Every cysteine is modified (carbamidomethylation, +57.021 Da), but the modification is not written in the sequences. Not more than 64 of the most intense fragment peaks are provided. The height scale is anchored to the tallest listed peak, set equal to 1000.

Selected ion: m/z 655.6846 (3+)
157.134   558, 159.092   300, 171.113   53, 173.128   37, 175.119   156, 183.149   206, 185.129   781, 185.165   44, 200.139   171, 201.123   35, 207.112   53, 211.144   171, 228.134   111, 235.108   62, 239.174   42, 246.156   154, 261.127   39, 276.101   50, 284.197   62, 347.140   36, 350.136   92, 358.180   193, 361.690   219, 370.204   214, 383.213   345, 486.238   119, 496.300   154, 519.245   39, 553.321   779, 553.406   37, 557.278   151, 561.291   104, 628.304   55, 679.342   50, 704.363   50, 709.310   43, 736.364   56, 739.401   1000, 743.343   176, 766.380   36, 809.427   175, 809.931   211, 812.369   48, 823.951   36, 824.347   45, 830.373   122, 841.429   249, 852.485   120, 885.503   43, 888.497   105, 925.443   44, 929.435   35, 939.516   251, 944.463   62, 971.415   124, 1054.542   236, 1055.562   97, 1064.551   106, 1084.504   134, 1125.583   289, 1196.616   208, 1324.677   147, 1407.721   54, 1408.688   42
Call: AIVPLM[Oxidation]QAADSIWGIHAR 99%
Modified residues: oxidation on M6
Chemical formula: C88H141N25O24S
Calculated monoisotopic mass: 1964.0302 Da
Error: +0.9 ppm
Matched intensity: 79%
Cleavages seen: 15 of 17
Protein's organism: Bdellovibrio bacteriovorus
Stretches of unproven order: A1-I2, P4-L5
Assignments:
| m/z | ion |
|---|---|
| 739.401 | y6 |
| 185.129 | b2 |
| 553.321 | y5 |
| 157.134 | a2 |
| 383.213 | y3 |
| 159.092 | imm. W |
| 1125.583 | y10 |
| 939.516 | y8 |
| 841.429 | y15^2 |
| 1054.542 | y9 |
| 361.690 | y6-NH3^2 |
| 370.204 | y6^2 |
| 809.931 | y15-CH4SO^2 M+1 |
| 1196.616 | y11 |
| 183.149 | internal PL-CO |
| 358.180 | internal PLM[Oxidation] |
| 809.427 | y15-CH4SO^2 |
| 211.144 | internal PL |
| 175.119 | y1 |
| 246.156 | y2 |
| 496.300 | y4 |
| 557.278 | internal PLM[Oxidation]QA |
| 1324.677 | y12 |
| 852.485 | y7 |
| 486.238 | internal PLM[Oxidation]Q |
| 561.291 | y15^3 |
| 284.197 | b3 |
| 736.364 | y13^2 |
| 1407.721 | y13-CH4SO |
| 171.113 | internal GI |
| 704.363 | y13-CH4SO^2 |
| 276.101 | internal M[Oxidation]Q |
| 261.127 | internal LM[Oxidation] |
| 173.128 | internal SI-CO |
| 347.140 | internal M[Oxidation]QA |
| 201.123 | internal SI |

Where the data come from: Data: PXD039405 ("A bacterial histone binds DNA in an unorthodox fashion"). The sample: organism: Bdellovibrio bacteriovorus; material: cells; extract: whole cell extract; method: Q Exactive, HCD, 120 min gradient. The protein sample was treated with trypsin for digestion. MS/MS fragmentation: HCD.